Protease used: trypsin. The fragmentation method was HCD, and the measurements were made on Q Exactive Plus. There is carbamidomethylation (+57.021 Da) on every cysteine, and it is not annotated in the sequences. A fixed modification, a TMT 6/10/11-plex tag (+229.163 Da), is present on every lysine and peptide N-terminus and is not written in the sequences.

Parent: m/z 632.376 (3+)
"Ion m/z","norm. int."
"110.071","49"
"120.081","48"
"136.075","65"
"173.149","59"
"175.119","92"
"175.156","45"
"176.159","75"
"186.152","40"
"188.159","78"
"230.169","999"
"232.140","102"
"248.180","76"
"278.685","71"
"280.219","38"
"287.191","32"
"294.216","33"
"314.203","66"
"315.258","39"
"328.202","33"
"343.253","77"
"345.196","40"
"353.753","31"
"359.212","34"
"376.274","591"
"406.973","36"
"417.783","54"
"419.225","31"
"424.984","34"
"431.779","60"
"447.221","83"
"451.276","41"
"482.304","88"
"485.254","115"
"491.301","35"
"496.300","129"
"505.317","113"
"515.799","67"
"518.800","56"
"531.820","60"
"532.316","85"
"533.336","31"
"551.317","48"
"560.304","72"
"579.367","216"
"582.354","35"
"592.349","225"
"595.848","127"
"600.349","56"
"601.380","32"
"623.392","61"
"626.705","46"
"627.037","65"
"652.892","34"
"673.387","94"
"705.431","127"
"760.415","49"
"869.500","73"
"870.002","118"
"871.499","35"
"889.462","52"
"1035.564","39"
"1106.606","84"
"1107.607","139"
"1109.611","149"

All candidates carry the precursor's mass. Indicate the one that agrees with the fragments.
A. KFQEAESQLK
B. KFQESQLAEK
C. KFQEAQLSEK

Candidate C. b and y ions with a match: 6 for A, 6 for B and 9 for C.

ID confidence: 0.99
Peak identities:
120.081: Imm-F
230.169: tag ion
294.216: b1(2+)
345.196: y7(3+)
376.274: y1
431.779: b3(2+)
496.300: b4(2+)
505.317: y2
531.820: b5(2+)
592.349: y3
595.848: b6(2+)
626.705: prec-NH3(3+)
627.037: prec-NH3(3+) 13C
705.431: y4